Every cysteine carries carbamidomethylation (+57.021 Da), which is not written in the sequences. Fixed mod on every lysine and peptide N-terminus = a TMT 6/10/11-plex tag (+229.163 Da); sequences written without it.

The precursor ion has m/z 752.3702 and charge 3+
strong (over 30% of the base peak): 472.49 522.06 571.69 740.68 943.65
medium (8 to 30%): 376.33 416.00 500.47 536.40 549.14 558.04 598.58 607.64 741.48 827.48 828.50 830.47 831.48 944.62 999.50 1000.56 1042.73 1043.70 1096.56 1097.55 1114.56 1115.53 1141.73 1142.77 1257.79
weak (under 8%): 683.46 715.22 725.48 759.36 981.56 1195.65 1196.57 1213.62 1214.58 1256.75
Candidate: DDDIAALVVDN(+0.98)GSGM(+15.99)CK
Estimated confidence: fairly confident, 90%
PTMs: deamidation on N11 and oxidation on M15
Chemical formula: C87[13C]8H157N21[15N]2O35S2
Calculated monoisotopic mass: 2254.0863 Da
Intensity explained: 86%
Cleavages seen: 10 of 16
Observed mass: 2254.089 Da
Residues the ladder does not order: D1-A5, N11-G12, S13-G14
Explained peaks:
mz,ion
522.06,b8^2
571.69,b9^2
472.49,b7^2
740.68,y4 or y12-NH3^2
943.65,b7
830.47,b6
607.64,y9^2
827.48,y5
1042.73,b8
944.62,b7 13C
536.40,y2
1114.56,y8
500.47,y7^2
558.04,y8^2
598.58,y9-H2O^2
831.48,b6 13C
1096.56,y8-H2O
828.50,y5 13C
416.00,b6^2
1097.55,y8-H2O 13C
376.33,y1
1141.73,b9
999.50,y7
1000.56,y7 13C
1196.57,y9-NH3
715.22,b12^2
1195.65,y9-H2O
1213.62,y9
1256.75,b10
981.56,y7-H2O
683.46,y3
759.36,b5

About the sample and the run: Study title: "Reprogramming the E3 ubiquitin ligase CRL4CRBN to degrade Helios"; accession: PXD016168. The sample was prepared from Homo sapiens. Sample conditions: run type: fraction series; strain: Jurkat; material: cells; health: T-cell acute lymphoblastic leukemia cell line; time: 4 hours; tmt channels: vehicle (DMSO) x3, ALV1 1 µM, ALV2 1 µM; fraction: 20. Digestion enzyme: trypsin. Fragmentation by CID; spectra measured on Orbitrap Fusion Lumos. Low-resolution MS/MS; allow 0.5 m/z on fragment masses.